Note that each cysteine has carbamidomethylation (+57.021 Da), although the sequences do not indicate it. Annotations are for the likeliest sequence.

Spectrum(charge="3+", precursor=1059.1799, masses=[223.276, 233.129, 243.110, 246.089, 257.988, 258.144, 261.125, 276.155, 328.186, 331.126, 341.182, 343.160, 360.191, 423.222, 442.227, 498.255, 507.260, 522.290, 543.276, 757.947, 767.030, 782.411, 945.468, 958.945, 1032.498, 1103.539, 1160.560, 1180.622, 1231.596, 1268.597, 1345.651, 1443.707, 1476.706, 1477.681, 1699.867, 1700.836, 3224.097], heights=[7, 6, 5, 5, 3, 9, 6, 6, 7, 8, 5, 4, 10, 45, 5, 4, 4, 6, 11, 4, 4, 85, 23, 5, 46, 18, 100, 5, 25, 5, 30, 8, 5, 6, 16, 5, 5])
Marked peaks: 276.155: y2; 423.222: y3; 522.290: y4; 782.411: y6; 945.468: y7; 1032.498: y8; 1103.539: y9; 1160.560: y10; 1231.596: y11; 1345.651: y12; 1268.597: y23 2+; 328.186: b3; 442.227: b4; 543.276: b5; 1180.622: b11; 1699.867: b16; 258.144: y2-H2O; 233.129: YP-CO internal; 243.110: NAG internal; 246.089: MN internal; 261.125: YP internal; 331.126: DNT internal; 341.182: PDK internal; 343.160: IDN internal; 360.191: PYV internal; 507.260: PYVF internal
Likeliest peptide: VIDNTPTPDKVFDSGIMNAGASYPYVFEK 99%
Mods: none
Theoretical neutral mass: 3174.5220 Da
Backbone bonds with an ion: 16 of 28
Taxon: Nitrososphaera viennensis
Measured neutral mass: 3174.518 Da

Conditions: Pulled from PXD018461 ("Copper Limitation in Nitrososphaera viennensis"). In terms of species, the sample is from Nitrososphaera viennensis EN76. Conditions of this sample: strain: EN76; material: cells; treatment: copper limitation (TETA chelator); time: 13 days; extract: TRIzol protein extract. Enzyme: trypsin. The mass spectrometer used for acquisition was Q Exactive Plus. Peaks come from MaxQuant's processed lists, in which most multiply charged fragments are given as 1+.